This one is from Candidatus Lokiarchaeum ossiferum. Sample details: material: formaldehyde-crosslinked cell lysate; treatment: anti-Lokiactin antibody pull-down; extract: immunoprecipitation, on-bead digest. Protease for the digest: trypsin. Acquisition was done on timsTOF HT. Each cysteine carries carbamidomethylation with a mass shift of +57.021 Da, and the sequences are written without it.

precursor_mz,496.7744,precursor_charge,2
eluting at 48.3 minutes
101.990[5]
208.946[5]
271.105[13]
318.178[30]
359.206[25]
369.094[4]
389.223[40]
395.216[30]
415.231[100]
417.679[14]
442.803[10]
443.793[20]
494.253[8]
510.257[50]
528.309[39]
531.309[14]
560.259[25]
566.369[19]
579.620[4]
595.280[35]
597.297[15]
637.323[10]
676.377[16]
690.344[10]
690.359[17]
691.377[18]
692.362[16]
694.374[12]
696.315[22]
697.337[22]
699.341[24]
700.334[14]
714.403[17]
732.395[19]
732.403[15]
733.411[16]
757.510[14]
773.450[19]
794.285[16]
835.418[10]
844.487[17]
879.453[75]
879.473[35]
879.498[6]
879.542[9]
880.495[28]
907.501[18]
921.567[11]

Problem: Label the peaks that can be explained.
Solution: 415.231 (y4) | 528.309 (y5 +L) | 732.395 (y7 +GF) | 879.473 (y8 +F) | 318.178 (b3 +IFG) | 732.403 (b7) | 714.403 (b7-H2O)

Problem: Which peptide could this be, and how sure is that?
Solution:
#1 IFGFLPGNK [0.90]